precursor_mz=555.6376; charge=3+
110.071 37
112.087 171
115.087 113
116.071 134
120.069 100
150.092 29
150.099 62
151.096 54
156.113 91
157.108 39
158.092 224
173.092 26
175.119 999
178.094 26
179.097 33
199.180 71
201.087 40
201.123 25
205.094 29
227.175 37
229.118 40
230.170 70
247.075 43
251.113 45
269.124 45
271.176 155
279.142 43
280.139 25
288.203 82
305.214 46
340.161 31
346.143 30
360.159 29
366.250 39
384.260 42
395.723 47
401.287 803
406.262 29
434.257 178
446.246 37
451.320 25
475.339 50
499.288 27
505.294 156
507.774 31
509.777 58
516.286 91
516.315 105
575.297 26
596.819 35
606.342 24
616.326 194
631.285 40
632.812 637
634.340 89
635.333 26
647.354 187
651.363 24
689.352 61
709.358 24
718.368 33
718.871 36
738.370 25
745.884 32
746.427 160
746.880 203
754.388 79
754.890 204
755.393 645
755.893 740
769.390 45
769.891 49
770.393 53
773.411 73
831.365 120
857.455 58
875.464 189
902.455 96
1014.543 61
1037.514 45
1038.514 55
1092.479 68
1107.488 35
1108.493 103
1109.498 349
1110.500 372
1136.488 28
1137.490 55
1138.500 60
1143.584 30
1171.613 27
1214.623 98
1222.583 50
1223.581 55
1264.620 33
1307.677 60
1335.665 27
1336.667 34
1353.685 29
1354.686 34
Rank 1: [+304.2071]-EAEREVMDLLR
Confidence: confident, 99%
PTMs: a TMTpro tag on the N-terminus; Explained intensity: 53%; Protein match: Laminin subunit gamma-1 (LAMC1, P11047); Protein's organism: Homo sapiens; Order not fixed by the main ion series: none
Ion assignments: 112.087: imm. R-NH3; 157.108: y1-H2O; 158.092: y1-NH3; 173.092: internal AE-CO; 175.119: y1; 199.180: internal LL-CO; 201.087: internal AE; 201.123: internal EV-CO; 227.175: internal LL; 229.118: internal EV; 247.075: internal MD; 271.176: y2-NH3; 288.203: y2; 305.214: cleaved tag; 346.143: internal VMD; 360.159: internal EVM; 384.260: y3-NH3; 395.723: b4²⁺; 401.287: y3; 406.262: a1; 434.257: b1; 499.288: y4-NH3; 505.294: b2; 507.774: y8-NH3²⁺; 509.777: b6²⁺; 516.286: y8²⁺; 516.315: y4; 575.297: b7²⁺; 606.342: a3; 616.326: y10²⁺; 632.812: b8²⁺; 634.340: b3; 647.354: y5; 689.352: b9²⁺; 746.427: y6; 773.411: b4-NH3; 857.455: y7-H2O; 875.464: y7; 902.455: b5-NH3; 1014.543: y8-NH3; 1143.584: y9-NH3; 1214.623: y10-NH3; 1264.620: b8

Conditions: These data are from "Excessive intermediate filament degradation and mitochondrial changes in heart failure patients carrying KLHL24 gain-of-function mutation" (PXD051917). Sample source (organism): Homo sapiens. The peptides come from proteins digested with trypsin. The instrument in this experiment was Orbitrap Exploris 480; ions were fragmented by HCD.